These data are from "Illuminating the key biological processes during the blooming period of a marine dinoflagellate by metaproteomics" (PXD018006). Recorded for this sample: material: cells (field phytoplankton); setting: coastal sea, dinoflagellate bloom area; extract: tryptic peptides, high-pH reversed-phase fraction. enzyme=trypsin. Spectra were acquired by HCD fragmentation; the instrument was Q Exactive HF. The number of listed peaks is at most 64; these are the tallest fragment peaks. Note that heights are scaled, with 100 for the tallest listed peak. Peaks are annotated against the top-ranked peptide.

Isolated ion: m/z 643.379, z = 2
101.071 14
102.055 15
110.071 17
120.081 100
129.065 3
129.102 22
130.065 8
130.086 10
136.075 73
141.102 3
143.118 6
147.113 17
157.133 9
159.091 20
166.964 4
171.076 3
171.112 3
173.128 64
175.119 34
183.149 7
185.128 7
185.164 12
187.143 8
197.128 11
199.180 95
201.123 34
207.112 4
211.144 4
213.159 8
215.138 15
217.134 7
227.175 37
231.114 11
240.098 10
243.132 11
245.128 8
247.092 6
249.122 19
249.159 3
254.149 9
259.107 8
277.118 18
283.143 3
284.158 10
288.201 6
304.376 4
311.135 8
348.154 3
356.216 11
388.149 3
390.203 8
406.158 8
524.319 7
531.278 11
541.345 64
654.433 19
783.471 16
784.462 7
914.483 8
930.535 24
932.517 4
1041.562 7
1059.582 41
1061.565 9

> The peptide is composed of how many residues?
Its length is 11 residues.

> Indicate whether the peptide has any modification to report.
No, none to report.

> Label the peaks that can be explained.
imm E at 102.055, imm F at 120.081, y1 at 175.119, int(IP-28) at 183.149, int(VL-28) at 185.164, a2 at 199.180, int(IP) at 211.144, int(VL) at 213.159, int(IE-28) at 215.138, b2 at 227.175, int(IE) at 243.132, int(EF-28) at 249.122, int(PGV) at 254.149, int(EF-18) at 259.107, int(EF) at 277.118, y2 at 288.201, b3 at 356.216, int(EFE-18) at 388.149, int(IEF) at 390.203, int(EFE) at 406.158, y5-17 at 524.319, y5 at 541.345, y6 at 654.433, y7 at 783.471, y8 at 930.535, y9-18 at 1041.562, y9 at 1059.582

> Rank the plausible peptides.
LIEFEIPGVLR 99%

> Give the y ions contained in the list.
y1, y2, y5, y6, y7, y8 and y9.